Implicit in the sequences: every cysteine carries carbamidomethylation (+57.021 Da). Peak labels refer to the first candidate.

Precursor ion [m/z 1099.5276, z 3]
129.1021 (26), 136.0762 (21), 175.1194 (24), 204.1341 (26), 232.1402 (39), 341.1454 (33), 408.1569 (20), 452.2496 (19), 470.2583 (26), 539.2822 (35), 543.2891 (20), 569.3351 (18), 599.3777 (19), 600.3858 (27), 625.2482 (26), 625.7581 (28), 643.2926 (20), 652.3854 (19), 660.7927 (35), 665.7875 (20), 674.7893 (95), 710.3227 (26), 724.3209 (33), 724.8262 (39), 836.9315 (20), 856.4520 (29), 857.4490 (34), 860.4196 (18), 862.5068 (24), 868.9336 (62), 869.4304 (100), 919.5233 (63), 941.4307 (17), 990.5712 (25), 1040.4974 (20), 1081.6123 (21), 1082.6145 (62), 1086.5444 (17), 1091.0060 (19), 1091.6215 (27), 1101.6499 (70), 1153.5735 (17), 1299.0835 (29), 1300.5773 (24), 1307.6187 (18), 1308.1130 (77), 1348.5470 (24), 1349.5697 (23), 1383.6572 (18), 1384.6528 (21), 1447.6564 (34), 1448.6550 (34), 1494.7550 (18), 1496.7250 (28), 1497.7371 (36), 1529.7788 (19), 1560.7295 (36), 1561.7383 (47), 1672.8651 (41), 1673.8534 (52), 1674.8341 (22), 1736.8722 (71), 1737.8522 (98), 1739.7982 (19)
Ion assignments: y2 at 204.13, y4 at 452.25, y5 at 539.28, y8 at 862.51, y9 at 919.52, y10 at 990.57, y11 at 1091.62, y18 at 1736.87, y18^2 at 868.93, y23^2 at 1153.57, b3 at 408.16, b11^2 at 625.25, b12 at 1348.55, b12^2 at 674.79, b13 at 1447.66, b13^2 at 724.32, b14 at 1560.73, y1-H2O at 129.10, y18-CH4SO^2 at 836.93, y18-NH3^2 at 860.42, b12-H2O^2 at 665.79, b14-CH4SO at 1496.73, internal PAGD at 341.15, Imm-Y at 136.08, b13^2 M+1 at 724.83, y18^2 M+1 at 869.43, b13 M+1 at 1448.66, b14-CH4SO M+1 at 1497.74, b14 M+1 at 1561.74
Match: YPM[+15.9949]PGDKADEEVVIPAGDTGM[+15.9949]TAGPILSTFGK - highly likely
PTMs: oxidation on M3 and oxidation on M21; Chemical formula: C144H226N34O50S2; Monoisotopic mass: 3295.5628 Da; Backbone bonds with an ion: 13 of 31; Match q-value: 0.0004; Observed mass: 3295.561 Da; Stretches of unproven order: Y1-M3, P4-D9, P15-M21, P25-L27, T29-F30, G31-K32

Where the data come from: Experimental condition: organism: Metallosphaera javensis and Candidatus Micrarchaeota ARM-1; material: whole cells; treatment: co-culture with symbiont ARM-1. Protease for the digest: trypsin. MS2 spectra: HCD, acquired on Orbitrap Exploris 480.